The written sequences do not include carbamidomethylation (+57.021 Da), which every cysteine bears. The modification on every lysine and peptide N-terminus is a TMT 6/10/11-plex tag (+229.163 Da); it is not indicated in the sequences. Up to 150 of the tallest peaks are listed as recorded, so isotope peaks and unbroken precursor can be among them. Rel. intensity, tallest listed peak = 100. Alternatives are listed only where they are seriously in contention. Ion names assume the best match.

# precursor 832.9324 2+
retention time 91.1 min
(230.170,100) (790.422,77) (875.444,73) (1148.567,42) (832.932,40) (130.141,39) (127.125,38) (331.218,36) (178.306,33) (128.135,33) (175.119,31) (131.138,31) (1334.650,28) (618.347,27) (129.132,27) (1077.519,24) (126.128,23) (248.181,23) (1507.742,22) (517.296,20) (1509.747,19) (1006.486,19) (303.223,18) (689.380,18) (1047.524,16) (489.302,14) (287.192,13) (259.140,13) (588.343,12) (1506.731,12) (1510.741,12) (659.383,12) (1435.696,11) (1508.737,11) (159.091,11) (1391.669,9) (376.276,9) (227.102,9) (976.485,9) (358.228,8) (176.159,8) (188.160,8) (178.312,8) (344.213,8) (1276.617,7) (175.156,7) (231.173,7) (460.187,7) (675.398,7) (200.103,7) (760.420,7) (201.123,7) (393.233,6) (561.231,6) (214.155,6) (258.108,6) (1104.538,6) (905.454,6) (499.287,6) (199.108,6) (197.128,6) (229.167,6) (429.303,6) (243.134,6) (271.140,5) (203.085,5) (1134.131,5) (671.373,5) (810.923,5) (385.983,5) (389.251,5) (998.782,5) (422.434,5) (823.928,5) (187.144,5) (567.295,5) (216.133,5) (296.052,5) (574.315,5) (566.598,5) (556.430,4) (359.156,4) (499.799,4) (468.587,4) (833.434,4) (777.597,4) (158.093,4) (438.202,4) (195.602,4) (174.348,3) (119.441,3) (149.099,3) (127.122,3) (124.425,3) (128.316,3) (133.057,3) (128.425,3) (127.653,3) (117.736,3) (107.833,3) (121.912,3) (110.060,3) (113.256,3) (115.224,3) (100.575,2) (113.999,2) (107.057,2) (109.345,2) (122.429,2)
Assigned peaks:
m/z 175.119: y1 +R
m/z 389.251: y3 +IT
m/z 588.343: y5 +AQ
m/z 659.383: y6 +A
m/z 790.422: y7 +M
m/z 905.454: y8 +D
m/z 976.485: y9 +A
m/z 1047.524: y10 +A
m/z 1334.650: y12 +WT
m/z 331.218: b1 +T
m/z 517.296: b2 +W
m/z 618.347: b3 +T
m/z 689.380: b4 +A
m/z 760.420: b5 +A
m/z 875.444: b6 +D
m/z 1006.486: b7 +M
m/z 1077.519: b8 +A
m/z 1148.567: b9 +A
m/z 1276.617: b10 +Q
m/z 158.093: y1-NH3
m/z 259.140: y2-NH3
m/z 499.287: b2-H2O
m/z 671.373: b4-H2O
m/z 303.223: a1
m/z 489.302: a2
m/z 823.928: precursor-H2O^2
m/z 832.932: precursor^2
m/z 200.103: AQ internal
m/z 203.085: MA internal
m/z 258.108: AAD internal
m/z 271.140: AAQ internal
m/z 359.156: TAAD internal
m/z 159.091: immonium W
m/z 230.170: tag ion
m/z 126.128: reporter
m/z 127.122: reporter
m/z 127.125: reporter
m/z 128.135: reporter
m/z 129.132: reporter
m/z 130.141: reporter
m/z 131.138: reporter
m/z 231.173: tag ion M+1
m/z 833.434: precursor^2 M+1
Proposed peptide: TWTAADMAAQITR (99%)
Modifications: only the fixed ones
Calculated monoisotopic mass: 1663.8555 Da
Mass error: -3.1 ppm
Bonds covered: 11 of 12
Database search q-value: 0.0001
Precursor neutral mass: 1663.850 Da

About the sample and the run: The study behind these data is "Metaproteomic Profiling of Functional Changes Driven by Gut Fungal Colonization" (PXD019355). Sampled organism(s): Mus musculus. Conditions of this sample: material: jejunal tissue. Protease for the digest: trypsin. Recorded with HCD fragmentation (instrument: Orbitrap Fusion Lumos).